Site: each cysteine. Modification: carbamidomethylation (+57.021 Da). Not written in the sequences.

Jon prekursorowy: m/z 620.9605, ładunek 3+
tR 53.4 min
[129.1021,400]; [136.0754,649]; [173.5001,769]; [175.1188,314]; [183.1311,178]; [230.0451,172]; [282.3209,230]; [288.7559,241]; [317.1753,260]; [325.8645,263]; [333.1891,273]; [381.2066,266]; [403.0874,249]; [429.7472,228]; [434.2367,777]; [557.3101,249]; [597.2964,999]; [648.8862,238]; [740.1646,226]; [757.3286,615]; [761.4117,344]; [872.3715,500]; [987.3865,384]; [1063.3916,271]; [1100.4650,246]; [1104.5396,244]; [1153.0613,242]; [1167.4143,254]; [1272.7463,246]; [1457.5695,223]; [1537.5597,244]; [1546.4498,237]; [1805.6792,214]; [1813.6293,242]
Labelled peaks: 175.12 = y1 +R, 333.19 = y3 +SA, 434.24 = y4 +T, 597.30 = y5 +Y, 757.33 = y6 +C, 872.37 = y7 +D, 987.39 = y8 +D, 1100.47 = y9 +I, 317.18 = b5^2, 761.41 = b7 +AG, 381.21 = b7^2, 1104.54 = b10 +IDD, 136.08 = Imm-Y
Peptide: KLLMM[Oxidation]AGIDDCYTSAR
Assignment confidence: uncertain
Other contenders: KLLM[Oxidation]MAGIDDCYTSAR [uncertain]
Localization is not certain.
Observed mass: 1859.860 Da

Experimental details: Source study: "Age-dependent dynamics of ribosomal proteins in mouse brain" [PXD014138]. The sample analysed here came from Mus musculus. Sample conditions: strain: CD-1 IGS. Proteolysis: trypsin. Which instrument? Orbitrap Fusion.